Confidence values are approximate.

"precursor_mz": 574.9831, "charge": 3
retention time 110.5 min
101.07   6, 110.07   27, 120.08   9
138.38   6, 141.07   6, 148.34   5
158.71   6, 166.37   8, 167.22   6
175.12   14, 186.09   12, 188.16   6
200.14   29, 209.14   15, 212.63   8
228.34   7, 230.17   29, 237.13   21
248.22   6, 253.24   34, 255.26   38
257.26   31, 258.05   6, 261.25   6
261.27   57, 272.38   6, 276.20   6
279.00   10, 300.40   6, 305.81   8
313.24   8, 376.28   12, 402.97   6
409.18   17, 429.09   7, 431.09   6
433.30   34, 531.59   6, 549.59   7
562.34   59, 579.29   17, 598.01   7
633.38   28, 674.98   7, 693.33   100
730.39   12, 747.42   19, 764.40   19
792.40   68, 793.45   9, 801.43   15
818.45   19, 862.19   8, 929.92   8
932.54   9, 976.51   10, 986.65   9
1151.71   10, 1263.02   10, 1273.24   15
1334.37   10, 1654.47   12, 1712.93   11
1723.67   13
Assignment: HVGDLGNVLANAEGK[+229.1629] [high, 99%]
Modifications: a TMT 6/10/11-plex tag on K15; Theoretical neutral mass: 1721.9263 Da; Backbone bonds with an ion: 12 of 14; Protein: Superoxide dismutase [Cu-Zn] (sod, B7UEY4); Location: 83-97; Measured neutral mass: 1721.927 Da; Residues the ladder does not order: G3-D4, L5-G6
Fragment ions:
376.28: y1
433.30: y2
562.34: y3
633.38: y4
747.42: y5
818.45: y6
793.45: y14^2+
237.13: b2
409.18: b4
579.29: b6
693.33: b7
792.40: b8
976.51: b10
730.39: y5-17
801.43: y6-17
209.14: a2
764.40: a8
186.09: internal-AN
110.07: imm(H)
230.17: whole tag

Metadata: The origin of the sample is Mytilus galloprovincialis. Experimental condition: run type: fraction series; material: gills; mixed conditions: control, solvent control (acetone) and TDCPP 10 µg/L at 7 and 28 days; extract: high pH reversed-phase peptide fraction; fraction: fraction 3. The peptides come from proteins digested with trypsin. Instrument used: LTQ Orbitrap Elite.